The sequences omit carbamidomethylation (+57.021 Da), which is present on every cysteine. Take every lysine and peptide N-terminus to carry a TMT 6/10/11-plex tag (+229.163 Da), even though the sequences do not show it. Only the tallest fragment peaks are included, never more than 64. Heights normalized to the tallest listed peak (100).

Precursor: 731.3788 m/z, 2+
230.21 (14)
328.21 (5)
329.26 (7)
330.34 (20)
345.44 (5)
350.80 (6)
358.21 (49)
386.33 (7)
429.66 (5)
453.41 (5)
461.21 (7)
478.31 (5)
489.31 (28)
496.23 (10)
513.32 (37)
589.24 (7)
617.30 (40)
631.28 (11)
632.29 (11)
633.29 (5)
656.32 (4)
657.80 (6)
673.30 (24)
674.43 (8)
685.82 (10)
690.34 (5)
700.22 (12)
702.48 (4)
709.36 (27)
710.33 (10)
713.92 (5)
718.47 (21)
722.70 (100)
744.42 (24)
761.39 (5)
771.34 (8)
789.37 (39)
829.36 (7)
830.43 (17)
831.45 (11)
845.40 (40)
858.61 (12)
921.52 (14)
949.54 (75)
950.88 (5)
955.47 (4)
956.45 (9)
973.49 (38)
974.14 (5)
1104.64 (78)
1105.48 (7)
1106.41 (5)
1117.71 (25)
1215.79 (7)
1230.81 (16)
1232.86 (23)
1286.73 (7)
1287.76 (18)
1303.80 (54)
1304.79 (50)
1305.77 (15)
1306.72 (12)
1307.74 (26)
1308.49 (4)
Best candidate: QMQTACPALGR
Reliability: secure, 99%
PTMs: only the fixed ones
Molecular formula: C57[13C]4H105N18[15N]O18S2
Calculated monoisotopic mass: 1460.7431 Da
Explained intensity: 67%
Cleavages seen: 9 of 10
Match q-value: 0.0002
Protein: 2-methoxy-6-polyprenyl-1,4-benzoquinol methylase, mitochondrial (PAPYR_10010, A0ABQ8U9K7)
Protein positions: 162-172
Taxon: Paratrimastix pyriformis
Precursor neutral mass: 1460.743 Da
Ion assignments: 328.21 y3-NH3, 330.34 a1, 345.44 y3, 358.21 b1, 461.21 a2, 478.31 y9-H2O 2+, 489.31 b2, 496.23 y5-NH3, 513.32 y5, 589.24 a3, 617.30 b3, 656.32 y6-NH3, 673.30 y6, 674.43 y6 M+1, 690.34 a4, 700.22 b4-H2O, 718.47 b4, 722.70 prec-H2O 2+, 744.42 y7, 761.39 a5, 771.34 b5-H2O, 789.37 b5, 845.40 y8, 921.52 a6, 949.54 b6, 955.47 y9-H2O, 956.45 y9-NH3, 973.49 y9, 1104.64 y10, 1105.48 y10 M+1, 1117.71 b8, 1230.81 b9, 1287.76 b10

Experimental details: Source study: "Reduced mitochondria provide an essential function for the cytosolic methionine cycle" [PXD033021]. The sample analysed here came from Paratrimastix pyriformis. Conditions of this sample: material: cells; tmt channels: differential centrifugation subcellular fractions (LOPIT). Proteins were subjected to digestion with trypsin. Spectra from Orbitrap Fusion, fragmentation method CID. Fragment masses are of low resolution, good to about 0.5 m/z.